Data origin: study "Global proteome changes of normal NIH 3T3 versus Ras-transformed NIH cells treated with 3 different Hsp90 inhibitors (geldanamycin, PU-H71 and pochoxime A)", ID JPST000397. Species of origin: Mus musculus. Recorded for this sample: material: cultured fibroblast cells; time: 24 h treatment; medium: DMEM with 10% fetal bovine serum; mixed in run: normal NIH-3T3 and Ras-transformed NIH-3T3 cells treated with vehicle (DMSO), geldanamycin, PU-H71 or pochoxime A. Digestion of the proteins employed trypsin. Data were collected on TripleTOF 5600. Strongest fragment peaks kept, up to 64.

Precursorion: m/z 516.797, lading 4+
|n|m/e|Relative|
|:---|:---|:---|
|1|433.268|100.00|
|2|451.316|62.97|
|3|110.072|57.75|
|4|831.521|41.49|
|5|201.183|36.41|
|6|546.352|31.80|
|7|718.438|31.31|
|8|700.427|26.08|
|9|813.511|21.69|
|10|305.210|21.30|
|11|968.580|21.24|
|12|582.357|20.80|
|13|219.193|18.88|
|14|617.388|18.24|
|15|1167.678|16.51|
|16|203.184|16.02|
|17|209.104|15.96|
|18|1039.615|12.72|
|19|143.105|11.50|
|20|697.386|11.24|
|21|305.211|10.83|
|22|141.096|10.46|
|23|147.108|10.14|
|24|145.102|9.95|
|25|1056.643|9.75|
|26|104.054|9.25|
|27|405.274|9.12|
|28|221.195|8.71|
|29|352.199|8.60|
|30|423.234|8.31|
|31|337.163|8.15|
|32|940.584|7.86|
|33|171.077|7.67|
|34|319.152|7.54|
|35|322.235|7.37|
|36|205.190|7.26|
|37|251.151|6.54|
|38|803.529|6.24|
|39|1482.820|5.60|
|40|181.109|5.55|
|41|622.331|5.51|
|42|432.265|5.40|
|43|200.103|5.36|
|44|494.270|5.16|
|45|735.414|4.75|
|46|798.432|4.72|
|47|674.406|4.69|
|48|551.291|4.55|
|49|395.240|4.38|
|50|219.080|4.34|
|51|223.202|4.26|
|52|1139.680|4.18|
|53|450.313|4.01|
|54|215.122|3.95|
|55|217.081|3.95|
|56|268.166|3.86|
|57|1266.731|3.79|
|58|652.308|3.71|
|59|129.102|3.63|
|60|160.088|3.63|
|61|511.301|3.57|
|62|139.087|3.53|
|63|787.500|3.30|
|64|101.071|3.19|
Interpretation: [+304.2054]-QIATLHAQVTDMK[+304.2054]
P(correct): 0.99
Chemical formula: C76[13C]14H154N24[15N]2O26S; Calculated monoisotopic mass: 2063.1659 Da; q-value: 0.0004; Organism: Mus musculus
Identified fragments: 451.316 y1; 582.357 y2; 697.386 y3; 798.432 y4; 433.268 b1; 546.352 b2; 617.388 b3; 718.438 b4; 831.521 b5; 968.580 b6; 1039.615 b7; 1167.678 b8; 1266.731 b9; 1482.820 b11; 700.427 b4-H2O; 813.511 b5-H2O; 511.301 b7-H2O²⁺; 405.274 a1; 803.529 a5; 940.584 a6; 1139.680 a8; 181.109 int. HA-CO; 200.103 int. AQ; 209.104 int. HA; 217.081 int. TD; 251.151 int. LH; 337.163 int. HAQ; 352.199 int. TLH; 423.234 int. ATLH; 101.071 immonium Q; 104.054 immonium M; 110.072 immonium H; 305.211 intact tag